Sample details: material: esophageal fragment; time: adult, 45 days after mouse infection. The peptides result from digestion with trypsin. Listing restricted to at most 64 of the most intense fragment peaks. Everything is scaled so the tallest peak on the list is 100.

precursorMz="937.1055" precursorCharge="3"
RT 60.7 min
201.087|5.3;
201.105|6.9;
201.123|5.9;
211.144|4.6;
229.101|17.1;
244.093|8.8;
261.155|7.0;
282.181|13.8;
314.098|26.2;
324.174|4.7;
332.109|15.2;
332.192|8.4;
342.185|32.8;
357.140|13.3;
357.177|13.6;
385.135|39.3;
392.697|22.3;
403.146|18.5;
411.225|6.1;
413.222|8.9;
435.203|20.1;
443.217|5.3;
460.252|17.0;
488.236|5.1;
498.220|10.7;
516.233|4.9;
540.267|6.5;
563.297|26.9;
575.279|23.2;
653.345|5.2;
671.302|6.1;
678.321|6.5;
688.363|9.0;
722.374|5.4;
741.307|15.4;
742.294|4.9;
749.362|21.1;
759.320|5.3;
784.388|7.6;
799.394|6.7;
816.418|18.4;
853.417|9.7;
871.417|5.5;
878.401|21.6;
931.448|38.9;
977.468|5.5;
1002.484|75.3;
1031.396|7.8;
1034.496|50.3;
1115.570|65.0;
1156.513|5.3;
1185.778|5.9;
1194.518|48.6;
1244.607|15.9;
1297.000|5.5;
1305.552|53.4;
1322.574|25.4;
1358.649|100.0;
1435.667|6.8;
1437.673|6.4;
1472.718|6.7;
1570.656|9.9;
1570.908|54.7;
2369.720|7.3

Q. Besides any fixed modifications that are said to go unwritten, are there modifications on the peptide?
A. Yes. Mods: carbamidomethylation on C11, carbamidomethylation on C15 and carbamidomethylation on C22.

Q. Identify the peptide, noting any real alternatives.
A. MPIAEELSIEC(+57.02)TIQC(+57.02)GVEADKC(+57.02)QK 99%

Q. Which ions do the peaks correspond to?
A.
- 201.11: a2
- 229.10: b2
- 282.18: int. PIA
- 324.17: b3-H2O
- 342.19: b3
- 357.18: int. GVEA
- 411.23: int. PIAE
- 413.22: b4
- 435.20: y3
- 540.27: int. PIAEE
- 563.30: y4
- 653.35: int. PIAEEL
- 671.30: b6
- 678.32: y5
- 749.36: y6
- 784.39: b7
- 853.42: b8-H2O
- 871.42: b8
- 878.40: y7
- 977.47: y8
- 1034.50: y9
- 1194.52: y10
- 1305.55: y11-NH3
- 1322.57: y11
- 1435.67: y12

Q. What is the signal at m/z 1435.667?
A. m/z 1435.667 corresponds to y12, i.e. the last 12 residues (IQCGVEADKCQK), charge 1+.